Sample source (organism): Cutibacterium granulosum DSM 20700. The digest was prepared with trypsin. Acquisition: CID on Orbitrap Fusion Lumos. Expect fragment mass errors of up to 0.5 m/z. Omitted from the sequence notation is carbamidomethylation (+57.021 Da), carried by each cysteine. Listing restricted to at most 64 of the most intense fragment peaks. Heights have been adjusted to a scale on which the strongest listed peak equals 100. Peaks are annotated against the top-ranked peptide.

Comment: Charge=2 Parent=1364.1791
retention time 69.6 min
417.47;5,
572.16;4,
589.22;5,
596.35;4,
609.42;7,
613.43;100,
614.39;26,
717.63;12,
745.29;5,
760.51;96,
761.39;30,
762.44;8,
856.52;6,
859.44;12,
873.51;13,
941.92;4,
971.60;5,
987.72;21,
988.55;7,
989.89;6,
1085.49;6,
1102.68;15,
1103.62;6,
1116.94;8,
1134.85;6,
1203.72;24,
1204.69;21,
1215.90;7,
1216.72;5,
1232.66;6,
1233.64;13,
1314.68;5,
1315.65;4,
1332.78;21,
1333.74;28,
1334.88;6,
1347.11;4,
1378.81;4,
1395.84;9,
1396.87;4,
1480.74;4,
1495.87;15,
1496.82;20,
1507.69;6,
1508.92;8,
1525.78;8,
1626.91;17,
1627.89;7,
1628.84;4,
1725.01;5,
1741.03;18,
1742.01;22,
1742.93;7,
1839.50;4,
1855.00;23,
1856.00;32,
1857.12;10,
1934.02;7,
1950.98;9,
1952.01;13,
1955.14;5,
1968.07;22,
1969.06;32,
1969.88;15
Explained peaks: 417.47 [y3], 613.43 [y5], 760.51 [y6], 859.44 [y7], 1102.68 [y9], 1203.72 [y10], 1332.78 [y11], 1495.87 [y12], 1626.91 [y13], 1741.03 [y14], 1855.00 [y15], 717.63 [b6], 873.51 [b8], 1232.66 [b11], 1395.84 [b12], 1968.07 [b17], 1314.68 [y11-H2O], 856.52 [b8-NH3], 1378.81 [b12-NH3], 1507.69 [b13-NH3], 1950.98 [b17-NH3], 1496.82 [a13], 987.72 [y8 or b9], 614.39 [y5 M+1], 761.39 [y6 M+1], 1103.62 [y9 M+1], 1204.69 [y10 M+1], 1315.65 [y11-H2O M+1], 1396.87 [b12 M+1], 1627.89 [y13 M+1], 1742.01 [y14 M+1], 1856.00 [y15 M+1], 1952.01 [b17-NH3 M+1], 1969.06 [b17 M+1]
Likeliest peptide: IAYLQQGVNNMYETDQVFPVIER
Est. probability: 99%
Other possibilities: n/a
PTMs: none
Mass error: +2.3 ppm
Intensity explained: 76%
Bond coverage: 12 of 22
Protein match: Alanine--tRNA ligase (alaS, U1F2J0)
Location: 245-267
Order not shown by the fragments: I1-Q6, G7-V8, D15-Q16, P19-V20, I21-R23